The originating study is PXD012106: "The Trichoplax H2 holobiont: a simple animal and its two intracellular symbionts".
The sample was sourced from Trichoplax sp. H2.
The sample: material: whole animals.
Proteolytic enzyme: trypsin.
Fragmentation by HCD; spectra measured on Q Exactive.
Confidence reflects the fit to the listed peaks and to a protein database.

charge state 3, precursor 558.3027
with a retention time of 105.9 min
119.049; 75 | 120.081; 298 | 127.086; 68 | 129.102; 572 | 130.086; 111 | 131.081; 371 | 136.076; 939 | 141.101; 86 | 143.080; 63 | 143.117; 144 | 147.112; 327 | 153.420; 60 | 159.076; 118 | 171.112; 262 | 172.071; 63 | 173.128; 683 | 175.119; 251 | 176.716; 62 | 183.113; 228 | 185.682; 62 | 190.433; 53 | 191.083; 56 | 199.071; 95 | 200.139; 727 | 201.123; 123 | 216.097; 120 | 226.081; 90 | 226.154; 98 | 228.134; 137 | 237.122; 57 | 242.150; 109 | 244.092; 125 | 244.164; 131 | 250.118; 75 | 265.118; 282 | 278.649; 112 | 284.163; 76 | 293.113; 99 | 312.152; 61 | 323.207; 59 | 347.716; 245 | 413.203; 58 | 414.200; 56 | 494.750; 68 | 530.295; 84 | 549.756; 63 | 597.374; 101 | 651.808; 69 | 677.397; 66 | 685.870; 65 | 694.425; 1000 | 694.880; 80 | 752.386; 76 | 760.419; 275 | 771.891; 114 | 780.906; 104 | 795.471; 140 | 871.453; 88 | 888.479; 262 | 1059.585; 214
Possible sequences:
  LGNESLTYTPPKQPK, very high, 99%
Chemical formula: C75H121N19O24; Calculated mass: 1671.8832 Da; Explained intensity: 46%; Backbone bonds with an ion: 9 of 14; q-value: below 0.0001; Protein match: peptidylprolyl isomerase (TRIADDRAFT_53397, B3RP42); Position in protein: 39-53
Explained peaks: y6+ (694.43), Imm-Y (136.08), y1-H2O+ (129.10), y1+ (147.11), b2+ (171.11), y6++ (347.72), y9+ (1059.59), a2+ (143.12), y7+ (795.47), y2+ (244.16), y14-NH3++ (771.89), y1-NH3+ (130.09), y4-NH3++ (242.15), y5+ (597.37), y2-H2O+ (226.15), y9++ (530.30), y12++ (694.88), y6-NH3+ (677.40), y12-H2O++ (685.87), internal PPK (323.21), b4+ (414.20)